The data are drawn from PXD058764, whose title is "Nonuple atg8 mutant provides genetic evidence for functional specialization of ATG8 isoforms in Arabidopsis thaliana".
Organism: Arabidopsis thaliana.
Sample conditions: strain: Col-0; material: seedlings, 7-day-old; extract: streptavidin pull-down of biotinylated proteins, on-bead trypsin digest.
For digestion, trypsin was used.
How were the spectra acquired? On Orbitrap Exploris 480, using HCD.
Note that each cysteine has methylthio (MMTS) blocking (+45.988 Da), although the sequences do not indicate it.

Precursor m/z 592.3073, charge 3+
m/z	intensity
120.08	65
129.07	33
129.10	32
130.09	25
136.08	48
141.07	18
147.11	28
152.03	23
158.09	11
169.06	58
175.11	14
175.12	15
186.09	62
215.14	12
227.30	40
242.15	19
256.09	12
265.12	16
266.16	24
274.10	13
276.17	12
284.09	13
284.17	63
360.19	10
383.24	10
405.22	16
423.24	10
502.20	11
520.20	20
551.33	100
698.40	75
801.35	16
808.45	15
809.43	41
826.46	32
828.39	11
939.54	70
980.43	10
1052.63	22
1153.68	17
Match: GQDGTYTILQFPAVHK
Confidence: 99%
Modified residues: none
Formula: C81H123N21O24
Calculated mass: 1773.9050 Da
Backbone bonds with an ion: 10 of 15
Precursor neutral mass: 1773.900 Da
Fragment matches:
* 120.08 = imm(F)
* 129.10 = y1-H2O
* 130.09 = y1-NH3
* 136.08 = imm(Y)
* 147.11 = y1
* 158.09 = a2
* 169.06 = b2-NH3
* 186.09 = b2
* 215.14 = internal TI
* 242.15 = internal LQ
* 256.09 = internal DGT-H2O
* 265.12 = internal TY
* 266.16 = y2-H2O
* 274.10 = internal DGT
* 276.17 = y5^2
* 284.09 = b3-NH3
* 284.17 = y2
* 383.24 = y3
* 405.22 = y7-NH3^2
* 551.33 = y5
* 698.40 = y6
* 809.43 = y7-NH3
* 826.46 = y7
* 939.54 = y8
* 1052.63 = y9
* 1153.68 = y10